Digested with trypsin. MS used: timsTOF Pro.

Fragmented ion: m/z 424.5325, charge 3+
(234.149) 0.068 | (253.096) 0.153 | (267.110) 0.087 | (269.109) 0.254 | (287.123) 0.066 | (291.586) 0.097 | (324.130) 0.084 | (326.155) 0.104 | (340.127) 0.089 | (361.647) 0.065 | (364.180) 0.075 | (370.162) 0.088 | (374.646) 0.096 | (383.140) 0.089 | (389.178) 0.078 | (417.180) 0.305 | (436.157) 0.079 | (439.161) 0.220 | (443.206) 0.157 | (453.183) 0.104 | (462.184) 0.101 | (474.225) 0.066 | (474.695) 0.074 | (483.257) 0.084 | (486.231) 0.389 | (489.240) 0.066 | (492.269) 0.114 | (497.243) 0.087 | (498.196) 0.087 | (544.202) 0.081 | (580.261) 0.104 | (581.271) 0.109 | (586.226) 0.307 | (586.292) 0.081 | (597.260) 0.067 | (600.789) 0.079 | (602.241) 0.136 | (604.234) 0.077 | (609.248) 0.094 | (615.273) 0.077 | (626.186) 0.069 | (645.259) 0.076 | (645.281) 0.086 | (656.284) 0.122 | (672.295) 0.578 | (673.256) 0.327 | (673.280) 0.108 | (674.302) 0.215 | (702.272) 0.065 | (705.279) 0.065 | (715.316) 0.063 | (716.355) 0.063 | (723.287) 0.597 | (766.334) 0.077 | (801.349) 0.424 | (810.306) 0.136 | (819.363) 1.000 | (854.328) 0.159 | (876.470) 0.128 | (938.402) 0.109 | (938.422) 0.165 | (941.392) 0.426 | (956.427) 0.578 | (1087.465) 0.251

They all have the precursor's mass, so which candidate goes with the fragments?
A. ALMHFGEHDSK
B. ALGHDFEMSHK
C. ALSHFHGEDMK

ALMHFGEHDSK, choice A. Per candidate, the matched b and y ions number 7 for A, 2 for B and 2 for C.

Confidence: 99%
Peak assignments:
- 819.363: y7
- 672.295: y6
- 956.427: y8
- 801.349: y7-H2O
- 486.231: y4
- 1087.465: y9
- 439.161: internal GEHD
- 938.402: y8-H2O
- 340.127: internal HDS
- 324.130: internal GEH
- 615.273: y5
- 234.149: y2
- 597.260: y5-H2O